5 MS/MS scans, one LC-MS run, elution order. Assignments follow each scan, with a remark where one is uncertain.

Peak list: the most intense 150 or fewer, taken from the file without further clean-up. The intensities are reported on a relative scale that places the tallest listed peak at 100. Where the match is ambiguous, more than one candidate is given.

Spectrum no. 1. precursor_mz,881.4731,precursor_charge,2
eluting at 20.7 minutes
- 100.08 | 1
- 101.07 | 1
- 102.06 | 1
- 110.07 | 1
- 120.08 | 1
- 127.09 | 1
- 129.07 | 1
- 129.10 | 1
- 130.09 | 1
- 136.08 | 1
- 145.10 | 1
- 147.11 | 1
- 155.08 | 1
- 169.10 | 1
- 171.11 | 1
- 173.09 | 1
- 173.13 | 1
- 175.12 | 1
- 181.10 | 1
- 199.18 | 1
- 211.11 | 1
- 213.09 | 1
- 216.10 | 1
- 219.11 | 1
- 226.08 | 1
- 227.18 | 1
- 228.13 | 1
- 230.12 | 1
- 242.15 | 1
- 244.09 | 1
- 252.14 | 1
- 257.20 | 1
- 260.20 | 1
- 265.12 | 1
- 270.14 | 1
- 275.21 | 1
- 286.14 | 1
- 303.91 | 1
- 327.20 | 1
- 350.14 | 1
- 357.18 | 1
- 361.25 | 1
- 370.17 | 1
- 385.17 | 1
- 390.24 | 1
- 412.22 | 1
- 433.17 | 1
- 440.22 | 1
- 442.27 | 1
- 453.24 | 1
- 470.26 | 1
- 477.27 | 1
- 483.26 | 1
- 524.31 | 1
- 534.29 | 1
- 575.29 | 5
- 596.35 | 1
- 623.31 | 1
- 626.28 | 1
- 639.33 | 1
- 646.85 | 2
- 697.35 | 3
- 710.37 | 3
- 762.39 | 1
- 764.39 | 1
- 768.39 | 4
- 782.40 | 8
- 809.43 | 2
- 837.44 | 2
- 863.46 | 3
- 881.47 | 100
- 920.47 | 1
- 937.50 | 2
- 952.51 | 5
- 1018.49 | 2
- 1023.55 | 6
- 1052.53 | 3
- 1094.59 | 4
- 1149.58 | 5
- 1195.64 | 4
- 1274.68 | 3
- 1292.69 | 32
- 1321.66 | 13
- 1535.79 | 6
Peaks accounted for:
* 147.11 = y1 +K
* 275.21 = y2 +K
* 390.24 = y3 +D
* 477.27 = y4 +S
* 534.29 = y5 +G
* 697.35 = y6 +Y
* 768.39 = y7 +A
* 952.51 = y9 +AI
* 1023.55 = y10 +A
* 1094.59 = y11 +A
* 1195.64 = y12 +T
* 1292.69 = y13 +P
* 646.85 = y13(2+)
* 1535.79 = y15 +NE
* 227.18 = b2 +II
* 470.26 = b4 +NE
* 129.10 = y1-18
* 130.09 = y1-17
* 257.20 = y2-18
* 1274.68 = y13-18
* 453.24 = b4-17
* 863.46 = b9-18
* 199.18 = a2
* 442.27 = a4
* 881.47 = prec(2+)
* 145.10 = internal TA-28
* 155.08 = internal TA-18
* 173.09 = internal TA
* 216.10 = internal NE-28
* 226.08 = internal NE-18
* 228.13 = internal IN
* 244.09 = internal NE
* 252.14 = internal PTA-18
* 270.14 = internal PTA
* 327.20 = internal AAAI
* 357.18 = internal INE
* 412.22 = internal PTAAA
* 102.06 = immonium E
* 136.08 = immonium Y
Plausible peptides:
#1 IINEPTAAAIAYGSDKK, leaning, 75%

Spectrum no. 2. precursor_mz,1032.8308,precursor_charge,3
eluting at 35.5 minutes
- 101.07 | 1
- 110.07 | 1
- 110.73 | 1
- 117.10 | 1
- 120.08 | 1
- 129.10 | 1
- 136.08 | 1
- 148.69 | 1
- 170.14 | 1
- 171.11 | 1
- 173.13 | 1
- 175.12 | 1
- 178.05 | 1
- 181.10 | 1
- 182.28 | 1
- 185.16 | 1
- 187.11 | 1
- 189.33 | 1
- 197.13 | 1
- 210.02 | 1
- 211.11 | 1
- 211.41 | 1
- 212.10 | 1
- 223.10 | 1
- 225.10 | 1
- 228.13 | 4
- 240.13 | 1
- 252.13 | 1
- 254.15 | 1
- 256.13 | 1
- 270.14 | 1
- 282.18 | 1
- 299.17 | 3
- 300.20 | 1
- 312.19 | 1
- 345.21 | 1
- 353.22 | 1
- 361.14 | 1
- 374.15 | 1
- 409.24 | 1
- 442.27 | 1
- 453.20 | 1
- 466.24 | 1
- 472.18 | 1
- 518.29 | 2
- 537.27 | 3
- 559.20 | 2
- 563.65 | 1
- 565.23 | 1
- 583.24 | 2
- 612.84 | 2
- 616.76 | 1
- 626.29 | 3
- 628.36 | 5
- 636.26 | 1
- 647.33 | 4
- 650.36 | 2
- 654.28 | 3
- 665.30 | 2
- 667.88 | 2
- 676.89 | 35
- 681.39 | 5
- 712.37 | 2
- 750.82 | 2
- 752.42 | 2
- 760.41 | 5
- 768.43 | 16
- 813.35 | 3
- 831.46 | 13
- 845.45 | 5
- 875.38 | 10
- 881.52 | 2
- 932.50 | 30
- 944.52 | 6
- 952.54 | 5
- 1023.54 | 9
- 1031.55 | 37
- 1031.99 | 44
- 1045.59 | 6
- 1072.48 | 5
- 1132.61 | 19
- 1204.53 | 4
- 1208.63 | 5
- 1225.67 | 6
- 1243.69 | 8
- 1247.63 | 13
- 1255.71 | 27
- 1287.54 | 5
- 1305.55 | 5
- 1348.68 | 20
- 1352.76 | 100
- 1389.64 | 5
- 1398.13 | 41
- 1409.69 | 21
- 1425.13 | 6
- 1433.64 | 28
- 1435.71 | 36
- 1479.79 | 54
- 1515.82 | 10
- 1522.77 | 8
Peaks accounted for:
* 175.12 = y1 +R
* 518.29 = y4 +ETL
* 647.33 = y5 +E
* 760.41 = y6 +L
* 831.46 = y7 +A
* 932.50 = y8 +T
* 1045.59 = y9 +L
* 1132.61 = y10 +S
* 1247.63 = y11 +D
* 1348.68 = y12 +T
* 1435.71 = y13 +S
* 1398.13 = y28(2+)
* 1433.64 = y29(2+) +A
* 228.13 = b2 +VQ
* 299.17 = b3 +A
* 750.82 = b16(2+)
* 1389.64 = y28-17(2+)
* 1425.13 = y29-17(2+)
* 211.11 = b2-17
* 1072.48 = b23-18(2+)
* 101.07 = immonium Q
* 110.07 = immonium H
Plausible peptides:
#1 VQAPSSSSHPSSSSSSSASTDSLTALEETLR as its M+3 isotope, fairly confident, 90%

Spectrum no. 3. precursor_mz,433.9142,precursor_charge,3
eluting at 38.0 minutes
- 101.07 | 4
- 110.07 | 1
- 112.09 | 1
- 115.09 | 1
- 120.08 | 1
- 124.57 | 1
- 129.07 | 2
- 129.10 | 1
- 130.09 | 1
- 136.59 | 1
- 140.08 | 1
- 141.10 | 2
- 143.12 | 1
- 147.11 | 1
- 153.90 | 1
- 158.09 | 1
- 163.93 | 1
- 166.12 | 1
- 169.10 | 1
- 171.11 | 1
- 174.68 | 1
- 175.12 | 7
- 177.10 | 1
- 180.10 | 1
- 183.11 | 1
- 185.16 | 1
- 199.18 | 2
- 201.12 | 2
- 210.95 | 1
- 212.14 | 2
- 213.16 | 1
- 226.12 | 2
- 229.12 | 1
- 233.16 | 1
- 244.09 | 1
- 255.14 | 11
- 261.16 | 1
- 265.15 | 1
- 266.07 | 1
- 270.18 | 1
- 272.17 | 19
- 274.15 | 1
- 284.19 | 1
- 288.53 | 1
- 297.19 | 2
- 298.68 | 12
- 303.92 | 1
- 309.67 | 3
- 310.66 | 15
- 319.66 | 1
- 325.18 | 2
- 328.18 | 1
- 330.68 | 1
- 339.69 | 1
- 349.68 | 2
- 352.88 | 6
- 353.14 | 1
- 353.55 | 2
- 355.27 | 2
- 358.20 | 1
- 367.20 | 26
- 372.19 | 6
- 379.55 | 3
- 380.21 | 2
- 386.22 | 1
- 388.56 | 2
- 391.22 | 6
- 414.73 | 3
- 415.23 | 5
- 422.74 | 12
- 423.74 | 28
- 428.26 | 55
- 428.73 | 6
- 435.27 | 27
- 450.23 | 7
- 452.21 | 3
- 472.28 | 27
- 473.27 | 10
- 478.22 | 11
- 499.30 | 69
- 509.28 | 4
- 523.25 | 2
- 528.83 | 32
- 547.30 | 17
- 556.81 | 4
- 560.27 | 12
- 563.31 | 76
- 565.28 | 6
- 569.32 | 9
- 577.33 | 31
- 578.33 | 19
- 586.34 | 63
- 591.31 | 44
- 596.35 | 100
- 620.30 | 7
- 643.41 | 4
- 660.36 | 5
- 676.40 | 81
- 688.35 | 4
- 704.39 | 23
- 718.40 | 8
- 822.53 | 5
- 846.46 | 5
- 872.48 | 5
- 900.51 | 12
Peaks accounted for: no assignments
Plausible peptides: no peptide assigned

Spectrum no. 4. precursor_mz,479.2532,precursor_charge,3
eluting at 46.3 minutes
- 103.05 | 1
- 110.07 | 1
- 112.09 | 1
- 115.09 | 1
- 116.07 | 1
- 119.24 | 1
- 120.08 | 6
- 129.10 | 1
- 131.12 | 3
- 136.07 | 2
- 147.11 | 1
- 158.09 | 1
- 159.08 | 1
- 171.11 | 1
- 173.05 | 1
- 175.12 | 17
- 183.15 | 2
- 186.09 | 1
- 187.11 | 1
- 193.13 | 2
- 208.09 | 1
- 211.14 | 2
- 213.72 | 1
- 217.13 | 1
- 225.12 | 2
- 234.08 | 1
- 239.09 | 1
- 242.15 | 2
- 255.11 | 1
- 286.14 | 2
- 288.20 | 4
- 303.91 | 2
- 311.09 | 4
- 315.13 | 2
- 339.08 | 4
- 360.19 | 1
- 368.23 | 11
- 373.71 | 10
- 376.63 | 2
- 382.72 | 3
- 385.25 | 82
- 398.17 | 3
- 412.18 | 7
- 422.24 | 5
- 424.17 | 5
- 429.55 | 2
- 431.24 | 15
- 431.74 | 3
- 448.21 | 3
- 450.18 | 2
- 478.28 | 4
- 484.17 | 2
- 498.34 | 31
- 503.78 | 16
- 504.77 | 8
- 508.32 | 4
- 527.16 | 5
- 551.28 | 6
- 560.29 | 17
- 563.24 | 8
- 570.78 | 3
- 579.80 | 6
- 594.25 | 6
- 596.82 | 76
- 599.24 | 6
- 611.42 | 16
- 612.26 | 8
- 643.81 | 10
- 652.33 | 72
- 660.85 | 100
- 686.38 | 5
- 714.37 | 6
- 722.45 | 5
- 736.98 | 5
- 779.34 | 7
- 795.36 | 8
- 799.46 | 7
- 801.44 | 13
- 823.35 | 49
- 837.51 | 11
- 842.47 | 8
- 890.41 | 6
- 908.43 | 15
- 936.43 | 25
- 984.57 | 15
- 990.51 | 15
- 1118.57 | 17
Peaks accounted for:
* 175.12 = y1 +R
* 288.20 = y2 +I
* 385.25 = y3 +P
* 193.13 = y3(2+)
* 498.34 = y4 +L
* 611.42 = y5 +I
* 431.24 = y7(2+) +PE[Cation:Al]
* 504.77 = y8(2+) +F
* 242.15 = b2 +IQ
* 158.09 = y1-17
* 368.23 = y3-17
* 373.71 = y6-18(2+)
* 422.24 = y7-18(2+)
* 560.29 = y9-18(2+)
* 225.12 = b2-17
* 315.13 = internal QGE
* 112.09 = immonium R-17
* 120.08 = immonium F
* 431.74 = y7(2+)+i
Plausible peptides:
#1 IQGEFPEILPIR with an aluminium ion in place of three protons (+23.958 Da) (unlocalised), fairly confident, 90%

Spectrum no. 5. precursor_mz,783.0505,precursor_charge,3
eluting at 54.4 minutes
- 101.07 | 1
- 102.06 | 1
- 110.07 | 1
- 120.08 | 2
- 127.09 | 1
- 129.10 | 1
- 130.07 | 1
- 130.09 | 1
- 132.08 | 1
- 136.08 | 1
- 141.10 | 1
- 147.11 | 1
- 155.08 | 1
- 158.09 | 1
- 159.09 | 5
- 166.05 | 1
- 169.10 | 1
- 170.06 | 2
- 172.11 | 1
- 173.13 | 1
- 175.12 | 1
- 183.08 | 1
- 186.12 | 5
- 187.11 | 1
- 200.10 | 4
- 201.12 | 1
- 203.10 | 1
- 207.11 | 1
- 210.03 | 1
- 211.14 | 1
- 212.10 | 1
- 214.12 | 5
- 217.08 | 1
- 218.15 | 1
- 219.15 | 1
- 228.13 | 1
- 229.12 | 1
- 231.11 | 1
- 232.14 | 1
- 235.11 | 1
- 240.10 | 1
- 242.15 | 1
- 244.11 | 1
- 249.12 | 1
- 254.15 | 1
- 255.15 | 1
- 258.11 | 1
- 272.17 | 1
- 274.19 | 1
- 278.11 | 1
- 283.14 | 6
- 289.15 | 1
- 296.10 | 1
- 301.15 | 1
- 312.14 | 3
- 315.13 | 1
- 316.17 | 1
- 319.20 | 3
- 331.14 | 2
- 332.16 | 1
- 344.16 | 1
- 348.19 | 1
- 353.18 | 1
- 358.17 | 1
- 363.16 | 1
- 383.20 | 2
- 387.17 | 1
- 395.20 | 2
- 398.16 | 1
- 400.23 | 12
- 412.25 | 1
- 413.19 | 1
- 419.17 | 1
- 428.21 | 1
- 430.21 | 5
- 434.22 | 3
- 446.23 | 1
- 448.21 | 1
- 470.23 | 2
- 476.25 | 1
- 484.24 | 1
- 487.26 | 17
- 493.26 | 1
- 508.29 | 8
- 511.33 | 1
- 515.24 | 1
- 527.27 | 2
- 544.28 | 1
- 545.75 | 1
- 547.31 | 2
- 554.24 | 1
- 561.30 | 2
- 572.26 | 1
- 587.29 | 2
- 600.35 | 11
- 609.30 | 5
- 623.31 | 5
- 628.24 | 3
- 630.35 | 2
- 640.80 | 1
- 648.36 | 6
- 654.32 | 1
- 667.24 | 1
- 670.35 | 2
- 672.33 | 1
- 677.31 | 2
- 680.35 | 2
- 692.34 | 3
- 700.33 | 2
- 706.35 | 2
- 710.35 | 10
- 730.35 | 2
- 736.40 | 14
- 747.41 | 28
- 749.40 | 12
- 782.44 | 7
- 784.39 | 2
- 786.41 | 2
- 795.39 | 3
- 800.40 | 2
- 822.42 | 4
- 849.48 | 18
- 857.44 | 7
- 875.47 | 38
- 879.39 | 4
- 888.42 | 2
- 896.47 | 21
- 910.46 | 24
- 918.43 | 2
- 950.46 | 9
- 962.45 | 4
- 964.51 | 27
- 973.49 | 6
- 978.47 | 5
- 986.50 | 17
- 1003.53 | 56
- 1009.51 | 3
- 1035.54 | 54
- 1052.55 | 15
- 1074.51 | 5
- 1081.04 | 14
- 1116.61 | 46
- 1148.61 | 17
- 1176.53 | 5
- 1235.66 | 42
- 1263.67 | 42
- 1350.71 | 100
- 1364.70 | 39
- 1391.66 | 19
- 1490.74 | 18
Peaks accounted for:
* 147.11 = y1 +K
* 218.15 = y2 +A
* 319.20 = y3 +T
* 434.22 = y4 +D
* 547.31 = y5 +L
* 648.36 = y6 +T
* 749.40 = y7 +T
* 896.47 = y8 +F
* 1052.55 = y10 +GV
* 1391.66 = y13 +E[Cation:Na]ST
* 1490.74 = y14 +V
* 795.39 = y15(2+) +V
* 973.49 = y19(2+)
* 1081.04 = y22(2+) +GSA
* 244.11 = b2 +WG
* 331.14 = b3 +S
* 129.10 = y1-18
* 130.09 = y1-17
* 201.12 = y2-17
* 630.35 = y6-18
* 316.17 = y6-17(2+)
* 1035.54 = y10-17
* 786.41 = y15-18(2+)
* 1176.53 = b12-18
* 200.10 = internal AGA
* 315.13 = internal AGAD
* 348.19 = internal VFT
* 120.08 = immonium F
* 159.09 = immonium W
Plausible peptides:
#1 WGSAGADIVVESTGVFTTLDTAK + a sodium ion in place of a proton (+21.982 Da) (site open), fairly confident, 90%

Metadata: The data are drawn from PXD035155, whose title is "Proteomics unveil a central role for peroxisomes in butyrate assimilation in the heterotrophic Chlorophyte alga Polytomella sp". Origin (species): Polytomella sp. SAG 198.80. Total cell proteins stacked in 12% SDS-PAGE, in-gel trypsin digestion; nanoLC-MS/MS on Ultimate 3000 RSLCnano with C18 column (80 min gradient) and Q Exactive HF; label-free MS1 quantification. Conditions of this sample: strain: SAG 198.80; material: cells; medium: HAP medium with acetate (1 gC/L); time: exponential growth phase. Protease for the digest: trypsin. The instrument in this experiment was Q Exactive HF.